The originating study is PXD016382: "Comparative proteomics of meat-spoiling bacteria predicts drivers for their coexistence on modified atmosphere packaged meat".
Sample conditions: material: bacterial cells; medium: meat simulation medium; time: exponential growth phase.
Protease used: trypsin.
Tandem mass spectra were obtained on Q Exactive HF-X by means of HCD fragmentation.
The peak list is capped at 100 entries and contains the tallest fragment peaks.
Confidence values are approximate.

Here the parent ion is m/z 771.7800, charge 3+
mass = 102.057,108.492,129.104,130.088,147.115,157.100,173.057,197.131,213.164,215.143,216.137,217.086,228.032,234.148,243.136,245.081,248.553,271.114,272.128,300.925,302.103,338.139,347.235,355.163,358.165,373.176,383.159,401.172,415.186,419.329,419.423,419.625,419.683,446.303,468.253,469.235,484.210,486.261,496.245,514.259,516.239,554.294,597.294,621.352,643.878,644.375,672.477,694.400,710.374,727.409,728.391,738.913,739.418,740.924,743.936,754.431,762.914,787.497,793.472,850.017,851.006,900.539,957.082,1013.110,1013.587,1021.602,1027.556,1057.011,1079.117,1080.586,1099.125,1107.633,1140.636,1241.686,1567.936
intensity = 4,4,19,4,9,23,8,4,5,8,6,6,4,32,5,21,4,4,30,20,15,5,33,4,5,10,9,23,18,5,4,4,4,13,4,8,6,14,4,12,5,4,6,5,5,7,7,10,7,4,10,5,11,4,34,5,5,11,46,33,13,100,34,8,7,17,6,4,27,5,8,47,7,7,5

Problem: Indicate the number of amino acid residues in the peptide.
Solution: Length: 21 residues.

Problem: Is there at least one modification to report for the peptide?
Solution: None.

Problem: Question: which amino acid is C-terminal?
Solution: Lysine, written K.

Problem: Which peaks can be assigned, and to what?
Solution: 147.115: y1, 234.148: y2, 347.235: y3, 446.303: y4, 672.477: y6, 787.497: y7, 643.878: y11 2+, 694.400: y12 2+, 743.936: y13 2+, 793.472: y14 2+, 850.017: y15 2+, 900.539: y16 2+, 957.082: y17 2+, 1021.602: y18 2+, 1079.117: y19 2+, 1107.633: y20 2+, 157.100: b2, 272.128: b3, 401.172: b4, 514.259: b5, 728.391: b7, 130.088: y1-NH3, 216.137: y2-H2O, 215.143: y4-NH3 2+, 1567.936: y14-H2O, 1099.125: y20-NH3 2+, 383.159: b4-H2O, 496.245: b5-H2O, 597.294: b6-H2O, 710.374: b7-H2O, 129.104: a2, 373.176: a4, 486.261: a5, 173.057: int(GD), 213.164: int(LV), 217.086: int(DE-CO), 243.136: int(EL), 245.081: int(DE), 302.103: int(GDE), 358.165: int(DEL), 415.186: int(GDEL), 102.057: immonium E, 644.375: y11 2+ isotope

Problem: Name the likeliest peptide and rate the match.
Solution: VGDELTLVVTRVEDDLIVLSK (secure, 99%)